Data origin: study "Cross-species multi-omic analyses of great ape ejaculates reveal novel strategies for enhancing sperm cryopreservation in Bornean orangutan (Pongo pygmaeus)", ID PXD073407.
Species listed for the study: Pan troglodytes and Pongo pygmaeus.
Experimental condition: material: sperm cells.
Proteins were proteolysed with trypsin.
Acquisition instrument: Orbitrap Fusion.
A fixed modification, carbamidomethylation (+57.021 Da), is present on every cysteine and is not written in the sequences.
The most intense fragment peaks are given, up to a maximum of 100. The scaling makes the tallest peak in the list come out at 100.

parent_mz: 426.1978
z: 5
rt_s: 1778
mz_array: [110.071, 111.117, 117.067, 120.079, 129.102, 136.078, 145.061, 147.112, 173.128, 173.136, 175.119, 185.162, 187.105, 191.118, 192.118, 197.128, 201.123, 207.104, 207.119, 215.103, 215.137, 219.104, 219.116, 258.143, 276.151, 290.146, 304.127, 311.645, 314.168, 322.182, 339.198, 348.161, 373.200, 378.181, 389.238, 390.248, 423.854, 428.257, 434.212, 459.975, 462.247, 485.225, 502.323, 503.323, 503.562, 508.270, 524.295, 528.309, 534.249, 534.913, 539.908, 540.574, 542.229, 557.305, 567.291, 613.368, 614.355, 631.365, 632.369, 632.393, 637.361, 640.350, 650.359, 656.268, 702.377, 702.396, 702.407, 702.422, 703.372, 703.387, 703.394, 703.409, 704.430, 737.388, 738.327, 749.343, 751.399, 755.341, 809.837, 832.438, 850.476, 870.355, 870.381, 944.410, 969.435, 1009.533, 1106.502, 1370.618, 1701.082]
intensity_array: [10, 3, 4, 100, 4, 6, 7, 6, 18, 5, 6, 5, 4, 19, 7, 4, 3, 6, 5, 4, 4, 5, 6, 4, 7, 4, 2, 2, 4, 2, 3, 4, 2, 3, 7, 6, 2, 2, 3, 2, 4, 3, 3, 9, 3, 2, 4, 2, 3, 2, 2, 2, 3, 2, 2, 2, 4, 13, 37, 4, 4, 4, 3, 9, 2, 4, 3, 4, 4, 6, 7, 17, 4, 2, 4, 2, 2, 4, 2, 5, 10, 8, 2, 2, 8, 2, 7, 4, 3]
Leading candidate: GSFSIQHTYHVDVNDHDR, probability 0.99
Elemental formula: C91H131N29O31 | Calculated monoisotopic mass: 2125.9566 Da | Precursor error: -1.9 ppm | Intensity explained: 34% | Bonds covered: 11 of 17 | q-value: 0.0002 | From protein: Semenogelin-2 (SEMG2, P0C7A5) | Position in protein: 61-78 | Species: Pongo pygmaeus | Precursor neutral mass: 2125.953 Da | Stretches of unproven order: G1-S2, F3-H7, D15-H16
Peak identities: 175.119: y1, 290.146: y2, 542.229: y4, 656.268: y5, 755.341: y6, 378.181: y6^2, 870.381: y7, 969.435: y8, 485.225: y8^2, 1106.502: y9, 423.854: y10^3, 1370.618: y11, 145.061: b2, 738.327: y6-NH3, 117.067: a2, 110.071: H immonium, 120.079: F immonium, 136.078: Y immonium
Likely co-fragmented peptide: FAEIIEK (2+, m/z 425.24): 147.112: y1, 389.238: y3, 502.323: y4, 631.365: y5, 702.407: y6, 703.372: b6